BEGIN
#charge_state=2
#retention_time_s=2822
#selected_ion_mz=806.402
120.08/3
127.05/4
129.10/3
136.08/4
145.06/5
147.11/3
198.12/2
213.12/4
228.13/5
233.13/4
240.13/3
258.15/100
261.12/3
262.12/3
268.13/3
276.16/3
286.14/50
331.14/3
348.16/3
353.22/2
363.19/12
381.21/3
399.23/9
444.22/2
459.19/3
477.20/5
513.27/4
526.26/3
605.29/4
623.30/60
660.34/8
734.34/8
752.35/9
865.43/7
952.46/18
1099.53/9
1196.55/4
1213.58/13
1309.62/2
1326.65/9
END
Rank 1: (+57.02)-DLLNFSLEPYSEK
Certainty: moderate
Other contenders: none
Observed mass: 1610.789 Da
Explained peaks: imm(F) (120.08), y1-H2O (129.10), imm(Y) (136.08), a1 (145.06), y1 (147.11), LN internal (228.13), PY-CO internal (233.13), a2 (258.15), PY internal (261.12), NF internal (262.12), b2-H2O (268.13), y2 (276.16), b2 (286.14), PYS internal (348.16), y3 (363.19), b3-H2O (381.21), b3 (399.23), EPYS internal (477.20), b4 (513.27), y4 (526.26), y5-H2O (605.29), y5 (623.30), b5 (660.34), y6-H2O (734.34), y6 (752.35), y7 (865.43), y8 (952.46), y9 (1099.53), y10-NH3 (1196.55), y10 (1213.58), y11 (1326.65)

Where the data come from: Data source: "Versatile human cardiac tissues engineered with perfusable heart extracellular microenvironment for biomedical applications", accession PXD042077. organism=Sus scrofa domesticus. Conditions of this sample: material: decellularized heart extracellular matrix hydrogel. Protein cleavage by trypsin. Fragment spectra were generated by HCD and measured on Q Exactive HF.